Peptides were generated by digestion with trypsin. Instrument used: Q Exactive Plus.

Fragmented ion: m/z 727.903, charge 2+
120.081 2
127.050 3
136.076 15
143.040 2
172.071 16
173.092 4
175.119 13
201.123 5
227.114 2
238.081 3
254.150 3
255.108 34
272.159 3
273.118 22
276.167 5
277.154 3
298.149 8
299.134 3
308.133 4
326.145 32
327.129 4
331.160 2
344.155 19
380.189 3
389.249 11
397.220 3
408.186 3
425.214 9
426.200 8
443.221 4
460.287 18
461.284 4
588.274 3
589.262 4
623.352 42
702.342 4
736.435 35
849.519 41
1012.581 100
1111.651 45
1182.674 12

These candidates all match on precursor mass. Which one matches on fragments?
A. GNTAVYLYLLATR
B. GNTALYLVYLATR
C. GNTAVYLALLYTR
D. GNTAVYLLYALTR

D fits best. Matched b and y ions by option: 12 for A, 9 for B, 11 for C and 14 for D.

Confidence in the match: 99%
Labelled peaks: immonium Y at 136.076; b2 at 172.071; internal-TA at 173.092; y1 at 175.119; internal-TAV-H2O at 254.150; b3-H2O at 255.108; internal-TAV at 272.159; b3 at 273.118; y2 at 276.167; internal-YL at 277.154; b4-H2O at 326.145; b4-NH3 at 327.129; b4 at 344.155; y3 at 389.249; b5-H2O at 425.214; b5-NH3 at 426.200; b5 at 443.221; y4 at 460.287; b6-H2O at 588.274; b6-NH3 at 589.262; y5 at 623.352; b7-NH3 at 702.342; y6 at 736.435; y7 at 849.519; y8 at 1012.581; y9 at 1111.651; y10 at 1182.674